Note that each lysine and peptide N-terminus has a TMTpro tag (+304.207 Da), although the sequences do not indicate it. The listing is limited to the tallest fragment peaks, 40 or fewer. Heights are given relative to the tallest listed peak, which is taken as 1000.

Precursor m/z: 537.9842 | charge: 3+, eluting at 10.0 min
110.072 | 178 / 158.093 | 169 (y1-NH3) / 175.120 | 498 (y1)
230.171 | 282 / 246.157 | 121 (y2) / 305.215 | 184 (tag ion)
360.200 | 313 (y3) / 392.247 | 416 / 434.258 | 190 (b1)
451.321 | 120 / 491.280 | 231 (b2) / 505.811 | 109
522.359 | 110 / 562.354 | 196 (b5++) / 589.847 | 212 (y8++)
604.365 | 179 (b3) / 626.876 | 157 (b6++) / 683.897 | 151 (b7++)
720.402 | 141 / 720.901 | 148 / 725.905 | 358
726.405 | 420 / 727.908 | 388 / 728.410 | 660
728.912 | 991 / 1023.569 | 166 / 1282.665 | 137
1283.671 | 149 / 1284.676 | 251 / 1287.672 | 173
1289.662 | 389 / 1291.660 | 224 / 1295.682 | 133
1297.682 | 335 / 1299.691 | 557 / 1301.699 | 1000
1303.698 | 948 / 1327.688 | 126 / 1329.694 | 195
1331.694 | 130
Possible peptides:
1. EGLSKENAR (confidence 99%)
Mods: only the fixed ones; Elemental formula: C56[13C]14H120N16[15N]4O22; Calculated mass: 1610.9237 Da; Mass error: +4.4 ppm; Bond coverage: 7 of 8; From protein: NADP-dependent malic enzyme (Me1, P06801); Position in protein: 320-328; Residues the ladder does not order: S4-K5

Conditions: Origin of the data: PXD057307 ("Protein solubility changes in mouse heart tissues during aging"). Sample source (organism): Mus musculus. Sample details: material: heart tissue; fraction: 31. Proteins were cut into peptides with trypsin. Measured on Q Exactive HF (HCD).